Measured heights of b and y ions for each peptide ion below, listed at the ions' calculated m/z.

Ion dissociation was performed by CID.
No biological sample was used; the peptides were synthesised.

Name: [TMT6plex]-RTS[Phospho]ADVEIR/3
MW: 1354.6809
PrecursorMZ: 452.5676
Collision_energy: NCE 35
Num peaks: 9
175.119 1 y1
288.203 12 y2
417.246 1 y3
420.694 100 b5++
470.229 2 b6++
485.716 11 y8++
516.314 3 y4
534.750 16 b7++
702.378 1 y6

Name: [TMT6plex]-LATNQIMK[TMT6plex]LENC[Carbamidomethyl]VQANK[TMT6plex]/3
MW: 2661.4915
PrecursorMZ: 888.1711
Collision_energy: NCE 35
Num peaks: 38
343.254 15 b1
345.211 5 y4++
376.276 46 y1
414.291 10 b2
490.319 23 y2
515.339 13 b3
531.782 3 y7++
561.356 18 y3
596.303 3 y8++
629.382 13 b4
652.845 8 y9++
679.915 33 b8++
689.414 36 y4
736.457 28 b9++
757.441 33 b5
788.483 26 y5
800.978 36 b10++
831.474 33 y10++
858.000 74 b11++
870.525 100 b6
896.994 10 y11++
938.015 31 b12++
948.513 18 y6
953.536 13 y12++
987.549 23 b13++
1001.565 15 b7
1017.566 10 y13++
1051.579 38 b14++
1062.556 26 y7
1074.587 13 y14++
1087.097 23 b15++
1125.111 10 y15++
1144.119 13 b16++
1160.630 38 y16++
1191.599 18 y8
1304.683 15 y9
1358.823 3 b8
1600.950 3 b10

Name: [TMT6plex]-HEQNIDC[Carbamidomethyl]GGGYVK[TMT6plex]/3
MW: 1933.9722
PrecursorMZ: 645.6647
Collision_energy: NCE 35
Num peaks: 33
248.639 2 b2++
312.669 1 b3++
367.229 4 b1
369.690 15 b4++
376.276 61 y1
405.240 3 y6++
426.232 12 b5++
475.344 100 y2
483.746 29 b6++
485.255 11 y7++
496.272 5 b2
542.768 4 y8++
563.761 30 b7++
592.272 25 b8++
599.310 3 y9++
620.783 27 b9++
624.330 22 b3
638.407 20 y3
649.293 12 b10++
656.332 1 y10++
695.429 20 y4
720.361 2 y11++
730.825 66 b11++
738.373 6 b4
752.450 15 y5
780.359 77 b12++
809.472 22 y6
851.457 14 b5
966.484 15 b6
969.503 9 y7
1084.529 9 y8
1126.515 2 b7
1297.579 1 b10

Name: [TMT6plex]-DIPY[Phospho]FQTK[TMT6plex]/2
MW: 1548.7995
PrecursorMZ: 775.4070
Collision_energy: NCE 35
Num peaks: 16
345.197 91 b1
376.276 12 y1
458.281 90 b2
477.323 10 y2
546.770 9 y6++
555.334 2 b3
603.312 3 y7++
605.382 5 y3
752.450 7 y4
798.364 3 b4
945.432 3 b5
995.480 10 y5
1073.491 7 b6
1092.533 100 y6
1174.538 1 b7
1205.617 31 y7

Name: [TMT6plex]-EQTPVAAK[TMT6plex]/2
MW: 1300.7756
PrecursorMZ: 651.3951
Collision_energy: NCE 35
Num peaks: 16
357.739 2 y5++
359.213 25 b1
376.276 31 y1
408.263 2 y6++
447.313 26 y2
487.271 35 b2
518.350 43 y3
588.319 74 b3
617.418 7 y4
685.372 2 b4
714.471 100 y5
784.440 22 b5
815.519 31 y6
855.477 17 b6
926.514 33 b7
943.577 19 y7

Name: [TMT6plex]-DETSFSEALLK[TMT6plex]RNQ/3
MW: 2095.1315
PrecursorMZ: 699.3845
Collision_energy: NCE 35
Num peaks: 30
345.197 23 b1
387.743 4 y4++
417.220 7 y3
444.285 2 y5++
474.240 20 b2
500.827 4 y6++
536.345 100 y7++
575.287 14 b3
600.867 4 y8++
644.383 30 y9++
662.319 21 b4
717.917 9 y10++
761.433 11 y11++
774.478 14 y4
809.388 29 b5
811.957 41 y12++
840.466 30 b11++
876.478 43 y13++
887.562 16 y5
896.420 27 b6
918.517 4 b12++
975.538 9 b13++
1000.646 7 y6
1025.463 45 b7
1071.684 5 y7
1096.500 27 b8
1200.726 2 y8
1209.584 11 b9
1287.758 4 y9
1322.668 5 b10

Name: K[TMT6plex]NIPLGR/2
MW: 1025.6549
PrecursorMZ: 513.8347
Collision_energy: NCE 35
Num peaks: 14
175.119 19 y1
232.140 3 y2
341.726 9 b4++
345.224 4 y3
398.268 5 b5++
426.779 17 b6++
442.277 29 y4
472.308 38 b2
555.361 7 y5
585.392 100 b3
669.404 3 y6
682.445 2 b4
795.529 15 b5
852.550 28 b6

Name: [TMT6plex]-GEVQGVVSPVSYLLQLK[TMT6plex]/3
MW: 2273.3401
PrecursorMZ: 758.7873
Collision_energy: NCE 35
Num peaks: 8
376.276 100 y1
489.360 71 y2
617.418 71 y3
645.405 14 y9++
730.502 43 y4
799.451 29 b6
898.520 71 b7
985.552 29 b8

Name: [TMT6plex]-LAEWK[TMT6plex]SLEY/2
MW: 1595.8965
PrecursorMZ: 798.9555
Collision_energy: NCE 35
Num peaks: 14
343.254 9 b1
414.291 7 b2
434.753 2 y5++
543.334 30 b3
543.839 10 b5++
587.355 20 b6++
643.897 34 b7++
708.419 100 b8++
729.413 5 b4
868.498 6 y5
1054.577 19 y6
1086.671 1 b5
1183.620 8 y7
1254.657 16 y8

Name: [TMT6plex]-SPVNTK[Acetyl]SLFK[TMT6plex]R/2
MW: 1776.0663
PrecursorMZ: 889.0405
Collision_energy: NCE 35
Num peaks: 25
317.202 29 b1
414.255 2 b2
513.323 14 b3
525.337 4 y6++
532.377 15 y2
575.861 3 y7++
627.366 14 b4
632.882 5 y8++
679.445 31 y3
682.417 2 y9++
728.414 11 b5
730.943 78 y10++
792.529 18 y4
801.985 100 b10++
879.561 42 y5
898.520 7 b6
985.552 8 b7
1049.667 56 y6
1098.636 7 b8
1150.715 18 y7
1245.704 8 b9
1264.757 27 y8
1363.826 4 y9
1460.879 70 y10
1602.962 30 b10